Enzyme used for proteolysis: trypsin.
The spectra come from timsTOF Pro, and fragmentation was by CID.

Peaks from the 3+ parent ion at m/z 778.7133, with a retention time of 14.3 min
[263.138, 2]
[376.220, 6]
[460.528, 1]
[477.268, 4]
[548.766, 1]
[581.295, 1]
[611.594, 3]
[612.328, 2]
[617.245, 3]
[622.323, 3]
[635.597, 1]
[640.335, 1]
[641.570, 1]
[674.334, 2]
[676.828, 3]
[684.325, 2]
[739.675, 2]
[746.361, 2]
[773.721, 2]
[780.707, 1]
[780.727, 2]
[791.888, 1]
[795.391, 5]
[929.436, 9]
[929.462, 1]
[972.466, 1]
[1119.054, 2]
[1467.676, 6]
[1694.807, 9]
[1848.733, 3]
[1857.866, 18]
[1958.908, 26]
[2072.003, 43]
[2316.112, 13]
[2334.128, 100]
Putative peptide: VYLTYNLDGGDRTADVSAFTR
Conf.: 90%
Modifications: none; Molecular formula: C102H156N28O35; Theoretical neutral mass: 2333.1288 Da; Precursor error: -4.6 ppm; Share of listed intensity explained: 84%; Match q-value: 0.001; Specificity: one end was not made by the enzyme; Residues the ladder does not order: V1-Y2, N6-L7, G9-R12, T13-A14, D15-V16, S17-R21
Peak assignments: 263.138 b2 | 376.220 b3 | 477.268 b4 | 581.295 y5 | 622.323 b5-H2O | 640.335 b5 | 676.828 y13(2+) | 684.325 b12(2+) | 795.391 y7 | 929.436 y17(2+) | 1467.676 y14 | 1694.807 y16 | 1857.866 y17 | 1958.908 y18 | 2072.003 y19 | 2334.128 prec